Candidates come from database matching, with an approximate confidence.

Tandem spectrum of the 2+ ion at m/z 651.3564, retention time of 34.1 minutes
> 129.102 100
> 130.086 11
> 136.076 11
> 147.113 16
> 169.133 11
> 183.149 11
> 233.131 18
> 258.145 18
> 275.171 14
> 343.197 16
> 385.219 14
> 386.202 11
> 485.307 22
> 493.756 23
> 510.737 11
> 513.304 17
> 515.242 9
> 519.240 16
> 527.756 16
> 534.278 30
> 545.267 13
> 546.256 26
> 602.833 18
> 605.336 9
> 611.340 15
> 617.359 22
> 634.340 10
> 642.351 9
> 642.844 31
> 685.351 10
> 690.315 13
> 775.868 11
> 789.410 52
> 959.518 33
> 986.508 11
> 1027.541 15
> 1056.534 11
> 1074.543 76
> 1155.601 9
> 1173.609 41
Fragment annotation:
129.102,y(1)-H2O
130.086,y(1)-NH3
147.113,y(1)
258.145,y(2)-NH3
275.171,y(2)
343.197,b(3)
385.219,y(3)-H2O
386.202,y(3)-NH3
485.307,a(5)
513.304,b(5)
617.359,y(5)
642.351,precursor-H2O(2+)
642.844,precursor-NH3(2+)
685.351,b(7)
789.410,y(7)
959.518,y(9)
1027.541,b(10)
1056.534,y(10)-H2O
1074.543,y(10)
1155.601,b(11)
1173.609,y(11)
Assignment: KVDGIGDTLQQK
Match probability: 0.99
Modifications: none
Formula: C55H96N16O20
Calculated mass: 1300.6987 Da
Mass error: -0.3 ppm
Cleavages seen: 7 of 11
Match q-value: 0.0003
Precursor neutral mass: 1300.698 Da
Order not fixed by the main ion series: G4-I5, G6-D7, T8-Q10

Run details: Protein cleavage by trypsin. The peptides were measured on Q Exactive HF.